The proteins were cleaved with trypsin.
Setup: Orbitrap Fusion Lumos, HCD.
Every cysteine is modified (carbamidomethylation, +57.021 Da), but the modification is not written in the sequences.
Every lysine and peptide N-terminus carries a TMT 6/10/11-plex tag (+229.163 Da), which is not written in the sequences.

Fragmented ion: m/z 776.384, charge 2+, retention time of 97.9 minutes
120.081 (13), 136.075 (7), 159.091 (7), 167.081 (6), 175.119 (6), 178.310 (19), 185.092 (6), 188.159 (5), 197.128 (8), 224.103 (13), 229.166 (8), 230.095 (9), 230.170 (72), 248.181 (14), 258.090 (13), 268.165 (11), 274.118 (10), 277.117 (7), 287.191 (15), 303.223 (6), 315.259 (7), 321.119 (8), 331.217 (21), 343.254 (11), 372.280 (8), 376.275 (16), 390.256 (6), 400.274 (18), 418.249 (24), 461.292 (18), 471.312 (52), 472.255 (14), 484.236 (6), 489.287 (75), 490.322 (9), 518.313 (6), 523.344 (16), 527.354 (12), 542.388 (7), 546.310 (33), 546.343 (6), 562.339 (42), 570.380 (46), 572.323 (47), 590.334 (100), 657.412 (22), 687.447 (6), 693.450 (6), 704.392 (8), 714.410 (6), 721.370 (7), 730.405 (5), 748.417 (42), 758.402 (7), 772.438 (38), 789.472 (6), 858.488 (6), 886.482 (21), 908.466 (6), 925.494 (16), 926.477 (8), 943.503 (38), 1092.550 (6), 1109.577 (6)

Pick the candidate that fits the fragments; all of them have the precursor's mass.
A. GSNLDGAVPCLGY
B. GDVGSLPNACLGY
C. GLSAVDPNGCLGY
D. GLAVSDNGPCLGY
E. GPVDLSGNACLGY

It's D: GLAVSDNGPCLGY. The matched b and y ions number 2 for A, 1 for B, 4 for C, 8 for D and 1 for E.

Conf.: very high
Ion assignments:
287.19,b1
400.27,b2
471.31,b3
570.38,b4
657.41,b5
772.44,b6
886.48,b7
943.50,b8
925.49,b8-H2O
926.48,b8-NH3
372.28,a2
542.39,a4
858.49,a7
136.08,immonium Y
230.17,whole tag